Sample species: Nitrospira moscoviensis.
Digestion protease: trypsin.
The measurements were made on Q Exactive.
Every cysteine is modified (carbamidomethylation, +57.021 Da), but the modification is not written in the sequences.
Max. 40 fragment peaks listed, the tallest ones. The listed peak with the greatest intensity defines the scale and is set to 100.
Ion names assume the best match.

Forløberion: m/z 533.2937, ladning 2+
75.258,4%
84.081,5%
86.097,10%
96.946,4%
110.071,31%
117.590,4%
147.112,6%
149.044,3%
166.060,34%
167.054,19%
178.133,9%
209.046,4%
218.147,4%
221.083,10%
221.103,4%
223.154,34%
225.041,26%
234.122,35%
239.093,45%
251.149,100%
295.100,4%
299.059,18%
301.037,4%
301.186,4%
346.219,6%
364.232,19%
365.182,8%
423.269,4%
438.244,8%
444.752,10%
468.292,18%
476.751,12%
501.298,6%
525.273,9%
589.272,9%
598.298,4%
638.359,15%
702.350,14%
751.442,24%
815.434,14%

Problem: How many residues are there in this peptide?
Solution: Residue count: 9.

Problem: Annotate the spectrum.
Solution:
m/z 147.11: y1
m/z 218.15: y2
m/z 365.18: y3
m/z 589.27: y5
m/z 702.35: y6
m/z 815.43: y7
m/z 476.75: y8(2+)
m/z 251.15: b2
m/z 364.23: b3
m/z 301.19: y3-CH4SO
m/z 438.24: y4-CH4SO
m/z 525.27: y5-CH4SO
m/z 638.36: y6-CH4SO
m/z 751.44: y7-CH4SO
m/z 444.75: y8-CH4SO(2+)
m/z 346.22: b3-H2O
m/z 223.15: a2
m/z 84.08: K-NH3 immonium
m/z 86.10: L/I immonium
m/z 110.07: H immonium

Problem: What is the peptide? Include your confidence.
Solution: LHILSHM[Oxidation]AK (confidence 99%)

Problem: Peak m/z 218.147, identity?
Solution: The peak at m/z 218.147 is the ion y2, which here means the last 2 residues (AK), charge 1+.